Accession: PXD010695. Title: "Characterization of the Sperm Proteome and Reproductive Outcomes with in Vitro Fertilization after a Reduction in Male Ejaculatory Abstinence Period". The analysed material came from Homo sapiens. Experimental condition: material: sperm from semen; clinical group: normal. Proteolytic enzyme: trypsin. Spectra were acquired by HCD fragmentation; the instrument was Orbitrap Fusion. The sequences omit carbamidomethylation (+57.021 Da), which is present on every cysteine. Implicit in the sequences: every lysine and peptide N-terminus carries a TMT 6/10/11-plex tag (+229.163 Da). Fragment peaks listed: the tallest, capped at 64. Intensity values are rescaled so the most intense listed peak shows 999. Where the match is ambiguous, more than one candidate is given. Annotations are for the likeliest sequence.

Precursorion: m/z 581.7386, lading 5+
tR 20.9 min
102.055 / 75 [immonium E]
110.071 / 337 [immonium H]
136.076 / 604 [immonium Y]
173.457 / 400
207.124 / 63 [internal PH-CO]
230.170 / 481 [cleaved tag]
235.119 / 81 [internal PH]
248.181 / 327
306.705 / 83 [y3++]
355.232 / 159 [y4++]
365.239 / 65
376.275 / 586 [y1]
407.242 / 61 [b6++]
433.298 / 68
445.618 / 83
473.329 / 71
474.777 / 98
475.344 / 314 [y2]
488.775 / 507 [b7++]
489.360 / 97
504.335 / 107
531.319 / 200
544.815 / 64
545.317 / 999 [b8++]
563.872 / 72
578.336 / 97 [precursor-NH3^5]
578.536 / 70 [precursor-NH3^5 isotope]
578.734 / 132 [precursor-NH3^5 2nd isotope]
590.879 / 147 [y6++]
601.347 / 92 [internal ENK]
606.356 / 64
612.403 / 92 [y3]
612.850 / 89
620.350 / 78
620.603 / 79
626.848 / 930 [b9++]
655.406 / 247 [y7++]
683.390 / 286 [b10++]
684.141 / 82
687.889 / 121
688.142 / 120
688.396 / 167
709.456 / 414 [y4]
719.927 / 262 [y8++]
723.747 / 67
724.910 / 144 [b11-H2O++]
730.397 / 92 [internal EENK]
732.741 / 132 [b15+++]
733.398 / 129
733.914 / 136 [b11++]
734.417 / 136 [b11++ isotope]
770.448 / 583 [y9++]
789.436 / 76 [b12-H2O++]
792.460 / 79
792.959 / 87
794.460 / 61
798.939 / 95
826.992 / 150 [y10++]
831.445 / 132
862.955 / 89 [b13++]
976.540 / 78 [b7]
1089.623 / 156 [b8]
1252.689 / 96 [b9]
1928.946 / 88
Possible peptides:
* GRPTTAYIYITEENKPHVK 0.99
Calculated monoisotopic mass: 2903.6478 Da
Share of listed intensity explained: 74%
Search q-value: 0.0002
Source protein: Hydrocephalus-inducing protein homolog (HYDIN, Q4G0P3)
Protein positions: 3535-3553
Species: Homo sapiens
Neutral mass: 2903.657 Da